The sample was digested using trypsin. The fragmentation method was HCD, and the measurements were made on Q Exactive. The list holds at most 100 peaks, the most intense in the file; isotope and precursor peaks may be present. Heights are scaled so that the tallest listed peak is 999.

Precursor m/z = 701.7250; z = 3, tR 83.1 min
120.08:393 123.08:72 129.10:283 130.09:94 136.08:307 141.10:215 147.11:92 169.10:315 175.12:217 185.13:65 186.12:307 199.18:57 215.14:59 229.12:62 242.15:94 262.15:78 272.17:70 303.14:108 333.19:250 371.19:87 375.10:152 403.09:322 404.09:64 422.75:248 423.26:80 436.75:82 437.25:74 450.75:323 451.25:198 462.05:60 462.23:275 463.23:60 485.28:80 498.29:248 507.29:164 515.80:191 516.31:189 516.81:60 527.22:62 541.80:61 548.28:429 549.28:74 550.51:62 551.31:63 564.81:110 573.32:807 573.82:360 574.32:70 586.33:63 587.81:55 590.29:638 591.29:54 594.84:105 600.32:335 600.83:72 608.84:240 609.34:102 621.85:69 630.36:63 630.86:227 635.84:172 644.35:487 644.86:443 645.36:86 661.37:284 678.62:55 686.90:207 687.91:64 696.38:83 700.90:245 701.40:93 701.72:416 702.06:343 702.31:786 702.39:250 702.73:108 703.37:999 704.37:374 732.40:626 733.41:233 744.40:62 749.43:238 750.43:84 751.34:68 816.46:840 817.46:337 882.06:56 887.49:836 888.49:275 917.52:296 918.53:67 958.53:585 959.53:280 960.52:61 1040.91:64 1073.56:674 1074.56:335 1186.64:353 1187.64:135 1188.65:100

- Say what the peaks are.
  175.12 y1 +R, 262.15 y2 +S, 333.19 y3 +A, 462.23 y4 +E, 590.29 y5 +Q, 703.37 y6 +L, 816.46 y7 +L, 887.49 y8 +A, 958.53 y9 +A, 1073.56 y10 +D, 1186.64 y11 +L, 548.28 b4, 661.37 b5 +L, 732.40 b6 +A, 917.52 b7 +K[+57.0215], 515.80 b8 2+ +L, 573.32 b9 2+ +D, 608.84 b10 2+ +A, 644.35 b11 2+ +A, 303.14 b2-NH3, 450.75 b7-NH3 2+, 507.29 b8-NH3 2+, 564.81 b9-NH3 2+, 600.32 b10-NH3 2+, 635.84 b11-NH3 2+, 701.72 prec 3+, 185.13 int LA, 229.12 int ID, 242.15 int LQ, 371.19 int LQE, 136.08 Y immonium, 451.25 b7-NH3 2+ M+1, 463.23 y4 M+1, 516.31 b8 2+ M+1, 516.81 b8 2+ M+2, 549.28 b4 M+1, 573.82 b9 2+ M+1, 574.32 b9 2+ M+2, 591.29 y5 M+1, 600.83 b10-NH3 2+ M+1, 609.34 b10 2+ M+1, 644.86 b11 2+ M+1, 645.36 b11 2+ M+2, 702.06 prec 3+ M+1, 702.39 prec 3+ M+2, 702.73 prec 3+ M+3, 704.37 y6 M+1, 733.41 b6 M+1, 817.46 y7 M+1, 888.49 y8 M+1, 918.53 b7 M+1, 959.53 y9 M+1, 1074.56 y10 M+1, 1187.64 y11 M+1, 1188.65 y11 M+2

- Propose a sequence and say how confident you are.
  YRIDLAK[+57.0215]LDAALLQEASR 90%

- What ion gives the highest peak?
  m/z 703.37 is due to y6, that is, the last 6 residues (LQEASR), charge 1+.

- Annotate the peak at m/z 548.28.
  m/z 548.28 is identified as b4, representing the first 4 residues (YRID), charge 1+.

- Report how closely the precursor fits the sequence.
  Since the calculated m/z is 701.7234, the error works out to +2.3 ppm.

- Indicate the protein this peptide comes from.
  Dolichyl-diphosphooligosaccharide--protein glycosyltransferase subunit SWP1 (SWP1, Q02795), residues 111 to 128.